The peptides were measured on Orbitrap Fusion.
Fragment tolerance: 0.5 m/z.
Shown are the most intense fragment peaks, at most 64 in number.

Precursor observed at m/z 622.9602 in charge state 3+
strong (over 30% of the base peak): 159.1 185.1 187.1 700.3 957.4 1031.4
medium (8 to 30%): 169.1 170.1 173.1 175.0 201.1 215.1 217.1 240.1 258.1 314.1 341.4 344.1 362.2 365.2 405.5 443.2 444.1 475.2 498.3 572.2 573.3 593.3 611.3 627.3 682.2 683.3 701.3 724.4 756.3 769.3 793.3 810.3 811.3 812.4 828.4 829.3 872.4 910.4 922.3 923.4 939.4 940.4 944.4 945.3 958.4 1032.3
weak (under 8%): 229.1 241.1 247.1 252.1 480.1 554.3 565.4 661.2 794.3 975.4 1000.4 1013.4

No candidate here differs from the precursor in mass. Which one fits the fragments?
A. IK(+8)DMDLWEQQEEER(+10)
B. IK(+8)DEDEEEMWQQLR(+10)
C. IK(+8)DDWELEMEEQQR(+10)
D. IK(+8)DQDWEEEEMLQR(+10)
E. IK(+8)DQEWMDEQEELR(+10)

The answer is A, IK(+8)DMDLWEQQEEER(+10). Ion types: b and y; matched: 11 for A, 6 for B, 4 for C, 7 for D and 4 for E.

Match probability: 0.99
Assignments: 185.1 = y1, 314.1 = y2, 443.2 = y3, 572.2 = y4, 700.3 = y5, 828.4 = y6, 957.4 = y7, 365.2 = b3, 611.3 = b5, 724.4 = b6, 910.4 = b7, 554.3 = y4-H2O, 682.2 = y5-H2O, 683.3 = y5-NH3, 810.3 = y6-H2O, 811.3 = y6-NH3, 939.4 = y7-H2O, 593.3 = b5-H2O, 159.1 = immonium W, 573.3 = y4 isotope, 701.3 = y5 isotope, 812.4 = y6-NH3 isotope, 829.3 = y6 isotope, 958.4 = y7 isotope